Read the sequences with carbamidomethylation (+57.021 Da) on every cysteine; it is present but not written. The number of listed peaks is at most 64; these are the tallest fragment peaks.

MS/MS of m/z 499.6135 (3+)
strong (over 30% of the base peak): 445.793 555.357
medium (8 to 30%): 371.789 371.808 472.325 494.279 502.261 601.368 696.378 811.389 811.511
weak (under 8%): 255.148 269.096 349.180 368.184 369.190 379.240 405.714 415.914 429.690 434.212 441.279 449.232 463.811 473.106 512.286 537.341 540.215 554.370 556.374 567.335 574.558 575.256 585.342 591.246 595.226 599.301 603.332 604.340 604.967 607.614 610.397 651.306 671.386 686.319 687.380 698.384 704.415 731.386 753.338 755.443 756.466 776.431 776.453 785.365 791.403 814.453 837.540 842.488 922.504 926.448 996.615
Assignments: {"472.325": "y4", "540.215": "b5-H2O", "567.335": "y10²⁺", "601.368": "y5", "686.319": "b6", "698.384": "y12²⁺", "811.511": "y7", "996.615": "y9"}
Peptide call: TDFHGKPLELIAR
Posterior probability: 99%
Not ruled out: none
PTMs: none; Formula: C68H109N19O19; Monoisotopic mass: 1495.8147 Da; Bonds covered: 6 of 12; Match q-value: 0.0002; Protein match: Glutamate--cysteine ligase (BruAb2_0469, Q578P3); Organism: Brucella abortus; Precursor neutral mass: 1495.819 Da; Order taken from the database: D2-F3, G5-K6, P7-L8, L10-R13

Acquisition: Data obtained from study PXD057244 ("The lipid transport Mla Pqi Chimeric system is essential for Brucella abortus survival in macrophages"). Sampled organism(s): Brucella abortus. Sample conditions: material: cell lysate; extract: Strep-tag affinity pull-down of MpcA (MagStrep XT beads). The protein sample was treated with trypsin for digestion. Source instrument: timsTOF Pro.